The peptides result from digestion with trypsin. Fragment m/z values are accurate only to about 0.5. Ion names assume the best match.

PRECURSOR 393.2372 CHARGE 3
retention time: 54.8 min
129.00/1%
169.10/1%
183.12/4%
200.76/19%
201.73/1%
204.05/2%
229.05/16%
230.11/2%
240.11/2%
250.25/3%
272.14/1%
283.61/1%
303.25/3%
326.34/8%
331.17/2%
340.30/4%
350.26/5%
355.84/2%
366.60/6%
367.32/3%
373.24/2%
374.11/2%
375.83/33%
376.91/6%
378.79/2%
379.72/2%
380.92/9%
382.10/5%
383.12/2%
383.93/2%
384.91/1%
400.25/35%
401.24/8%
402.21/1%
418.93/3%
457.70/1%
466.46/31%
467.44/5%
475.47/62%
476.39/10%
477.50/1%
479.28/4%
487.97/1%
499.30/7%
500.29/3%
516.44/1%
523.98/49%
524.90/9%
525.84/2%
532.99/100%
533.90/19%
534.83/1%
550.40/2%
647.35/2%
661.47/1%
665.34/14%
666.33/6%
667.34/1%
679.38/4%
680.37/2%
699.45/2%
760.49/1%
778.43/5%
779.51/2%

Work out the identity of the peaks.
200.76 y(4)++
204.05 y(2)
229.05 b(2)
250.25 y(5)++
303.25 y(3)
340.30 b(6)++
350.26 y(7)++
380.92 b(7)-H2O++
400.25 y(4)
401.24 y(4) iso1
418.93 y(8)++
466.46 y(9)-H2O++
475.47 y(9)++
479.28 b(4)
499.30 y(5)
500.29 y(5) iso1
523.98 y(10)-H2O++
532.99 y(10)++
679.38 b(6)
680.37 b(6) iso1
778.43 b(7)
779.51 b(7) iso1

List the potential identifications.
IDLHSIVPVGK
How sure: 0.99